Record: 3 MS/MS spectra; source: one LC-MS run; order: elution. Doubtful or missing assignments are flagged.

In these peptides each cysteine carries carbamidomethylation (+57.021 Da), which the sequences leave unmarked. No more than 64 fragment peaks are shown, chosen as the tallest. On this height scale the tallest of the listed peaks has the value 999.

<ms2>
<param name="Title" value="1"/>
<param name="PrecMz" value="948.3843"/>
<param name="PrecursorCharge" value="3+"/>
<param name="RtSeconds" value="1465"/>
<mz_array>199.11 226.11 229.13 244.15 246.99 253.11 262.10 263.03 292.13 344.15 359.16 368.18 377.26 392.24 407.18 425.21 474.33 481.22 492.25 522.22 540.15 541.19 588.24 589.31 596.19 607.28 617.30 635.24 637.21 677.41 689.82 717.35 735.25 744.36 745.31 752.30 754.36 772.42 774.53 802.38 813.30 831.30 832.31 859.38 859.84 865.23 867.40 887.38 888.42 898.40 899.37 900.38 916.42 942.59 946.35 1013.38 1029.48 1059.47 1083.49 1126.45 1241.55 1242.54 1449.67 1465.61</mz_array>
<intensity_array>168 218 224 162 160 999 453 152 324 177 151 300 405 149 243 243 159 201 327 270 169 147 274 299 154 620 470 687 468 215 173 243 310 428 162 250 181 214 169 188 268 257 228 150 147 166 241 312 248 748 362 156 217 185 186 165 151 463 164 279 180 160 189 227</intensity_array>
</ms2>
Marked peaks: no assignments
Rank 1: no peptide assigned
Neutral mass: 2842.131 Da

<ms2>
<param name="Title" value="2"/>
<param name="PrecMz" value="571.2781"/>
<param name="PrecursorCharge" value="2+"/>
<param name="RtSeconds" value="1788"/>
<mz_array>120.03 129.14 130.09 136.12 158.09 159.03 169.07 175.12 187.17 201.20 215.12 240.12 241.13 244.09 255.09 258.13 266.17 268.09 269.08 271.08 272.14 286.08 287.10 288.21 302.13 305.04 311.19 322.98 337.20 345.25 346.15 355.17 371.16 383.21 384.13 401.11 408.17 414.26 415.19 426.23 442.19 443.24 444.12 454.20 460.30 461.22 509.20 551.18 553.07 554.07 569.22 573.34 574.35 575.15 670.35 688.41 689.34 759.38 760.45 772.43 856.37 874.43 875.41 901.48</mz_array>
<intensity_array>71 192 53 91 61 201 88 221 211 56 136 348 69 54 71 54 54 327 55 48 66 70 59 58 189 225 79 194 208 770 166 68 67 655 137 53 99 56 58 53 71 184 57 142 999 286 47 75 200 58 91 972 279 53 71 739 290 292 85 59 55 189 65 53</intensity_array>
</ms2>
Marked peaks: no assignments
Rank 1: unidentified
Neutral mass: 1140.542 Da

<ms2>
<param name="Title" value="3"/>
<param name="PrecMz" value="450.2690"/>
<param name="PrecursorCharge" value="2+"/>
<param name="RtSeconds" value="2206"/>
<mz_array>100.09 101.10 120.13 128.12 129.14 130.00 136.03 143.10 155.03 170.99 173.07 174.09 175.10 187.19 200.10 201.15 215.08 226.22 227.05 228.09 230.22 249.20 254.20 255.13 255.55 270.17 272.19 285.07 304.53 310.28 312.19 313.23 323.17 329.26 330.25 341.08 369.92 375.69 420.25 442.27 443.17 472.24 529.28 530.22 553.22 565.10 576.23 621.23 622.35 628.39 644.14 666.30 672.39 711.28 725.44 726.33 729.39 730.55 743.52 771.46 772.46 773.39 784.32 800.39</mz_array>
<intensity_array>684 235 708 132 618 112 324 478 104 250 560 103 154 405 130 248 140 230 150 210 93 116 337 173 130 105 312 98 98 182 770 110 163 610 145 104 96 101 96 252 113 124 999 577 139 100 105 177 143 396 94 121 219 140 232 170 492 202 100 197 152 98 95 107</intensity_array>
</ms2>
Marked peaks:
175.10: y1
672.39: y6
729.39: y7
800.39: y8
170.99: b2
228.09: b3
725.44: b8
143.10: a2
200.10: a3
730.55: y7 M+1
Rank 1: VAGVVVAER
Chance of being right: 70%
Alternative assignments: something else (confidence 30%)
Neutral mass: 898.523 Da

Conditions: Sample organism: Chlamydomonas reinhardtii. Affinity purification-mass spectrometry of Venus-3xFLAG-tagged chloroplast proteins in Chlamydomonas reinhardtii was used to map chloroplast protein-protein interactions. Each tagged bait line was purified twice from independently grown cultures, and co-purifying proteins were identified by LC-MS/MS. Enzyme used for proteolysis: trypsin. The measurements were made on Orbitrap Fusion Lumos. Fragment m/z values are accurate only to about 0.5.